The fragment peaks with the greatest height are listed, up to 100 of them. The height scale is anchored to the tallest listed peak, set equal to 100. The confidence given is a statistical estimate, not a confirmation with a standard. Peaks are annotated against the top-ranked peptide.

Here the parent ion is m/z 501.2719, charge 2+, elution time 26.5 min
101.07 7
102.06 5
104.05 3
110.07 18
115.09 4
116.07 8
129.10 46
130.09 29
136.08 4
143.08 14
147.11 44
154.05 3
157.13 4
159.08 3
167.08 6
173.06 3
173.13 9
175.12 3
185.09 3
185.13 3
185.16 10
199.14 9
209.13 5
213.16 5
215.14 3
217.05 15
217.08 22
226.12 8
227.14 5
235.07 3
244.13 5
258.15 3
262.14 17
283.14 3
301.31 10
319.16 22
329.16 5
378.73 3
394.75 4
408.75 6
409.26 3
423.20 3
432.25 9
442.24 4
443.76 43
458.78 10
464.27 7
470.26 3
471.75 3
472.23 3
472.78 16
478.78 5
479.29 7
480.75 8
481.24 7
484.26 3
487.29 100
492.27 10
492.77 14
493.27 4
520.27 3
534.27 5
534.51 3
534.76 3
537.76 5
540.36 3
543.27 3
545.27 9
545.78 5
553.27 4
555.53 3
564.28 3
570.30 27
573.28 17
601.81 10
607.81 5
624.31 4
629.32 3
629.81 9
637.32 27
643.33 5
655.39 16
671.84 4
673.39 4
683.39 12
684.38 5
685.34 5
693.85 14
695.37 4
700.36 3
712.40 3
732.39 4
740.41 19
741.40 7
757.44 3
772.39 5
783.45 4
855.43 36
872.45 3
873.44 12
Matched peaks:
101.07: Q immonium
129.10: y1-18
130.09: y1-17
147.11: y1
173.06: b2
244.13: y2-18
262.14: y2
319.16: y3
329.16: b3
432.25: y4
442.24: b4
443.76: y8^2+
492.27: parent-18^2+
543.27: y5-17
553.27: b5-17
570.30: b5
655.39: a6
673.39: y6
683.39: b6
740.41: b7
855.43: b8
First choice: DGRLQIGDK
Confidence: firm
Mods: none; Molecular formula: C41H72N14O15; Theoretical neutral mass: 1000.5302 Da; Precursor mass error: -0.9 ppm; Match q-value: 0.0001; Order taken from the database: none

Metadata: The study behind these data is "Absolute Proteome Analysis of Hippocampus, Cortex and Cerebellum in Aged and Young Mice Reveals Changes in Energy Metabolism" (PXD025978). Origin (species): Mus musculus. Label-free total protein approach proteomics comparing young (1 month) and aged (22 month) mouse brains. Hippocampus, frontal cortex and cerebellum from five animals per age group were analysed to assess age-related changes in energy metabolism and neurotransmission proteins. Conditions of this sample: strain: C57BL/10J; extract: SDS lysate, MED FASP LysC and trypsin digest. The peptides come from proteins digested with trypsin. Acquired on Q Exactive HF with HCD.